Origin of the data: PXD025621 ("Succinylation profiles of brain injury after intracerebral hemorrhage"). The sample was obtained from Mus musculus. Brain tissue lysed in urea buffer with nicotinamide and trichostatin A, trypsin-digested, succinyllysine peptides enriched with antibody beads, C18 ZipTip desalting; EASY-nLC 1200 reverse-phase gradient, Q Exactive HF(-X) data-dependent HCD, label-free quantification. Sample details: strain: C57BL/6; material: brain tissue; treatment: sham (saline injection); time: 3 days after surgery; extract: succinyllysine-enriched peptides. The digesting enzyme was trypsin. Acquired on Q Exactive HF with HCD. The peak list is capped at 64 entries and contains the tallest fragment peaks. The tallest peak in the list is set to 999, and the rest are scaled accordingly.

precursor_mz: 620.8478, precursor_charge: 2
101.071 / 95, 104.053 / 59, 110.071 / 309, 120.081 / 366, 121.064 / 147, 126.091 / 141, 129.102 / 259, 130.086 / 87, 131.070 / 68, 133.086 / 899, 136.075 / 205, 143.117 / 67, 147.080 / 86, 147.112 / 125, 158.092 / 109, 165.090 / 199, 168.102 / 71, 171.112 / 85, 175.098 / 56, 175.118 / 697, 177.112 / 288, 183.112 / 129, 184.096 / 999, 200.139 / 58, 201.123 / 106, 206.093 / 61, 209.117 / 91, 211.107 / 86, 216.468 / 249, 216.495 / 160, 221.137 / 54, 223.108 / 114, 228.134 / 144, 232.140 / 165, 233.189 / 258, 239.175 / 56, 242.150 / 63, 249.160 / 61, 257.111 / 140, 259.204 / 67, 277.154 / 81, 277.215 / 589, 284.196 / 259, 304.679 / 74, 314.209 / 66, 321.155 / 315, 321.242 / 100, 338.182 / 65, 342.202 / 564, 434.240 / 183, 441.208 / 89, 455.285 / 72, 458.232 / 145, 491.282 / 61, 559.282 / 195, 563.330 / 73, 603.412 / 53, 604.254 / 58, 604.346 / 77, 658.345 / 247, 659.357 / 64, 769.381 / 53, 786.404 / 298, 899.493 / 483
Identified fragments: y1 at 175.118, y2 at 232.140, y4 at 458.232, y5 at 559.282, y6 at 658.345, y7 at 786.404, y8 at 899.493, b2 at 342.202, b3 at 455.285, y1-NH3 at 158.092, y4-NH3 at 441.208, y7-NH3 at 769.381, a2 at 314.209, Imm-Q at 101.071
Putative peptide: LK[Succinyl]LQVTPEGR
Certainty: 99%
Alternatives: none in contention
Modifications: succinylation on K2
Precursor mass error: -1.0 ppm
Explained intensity: 28%
Bond coverage: 7 of 9
Species: Mus musculus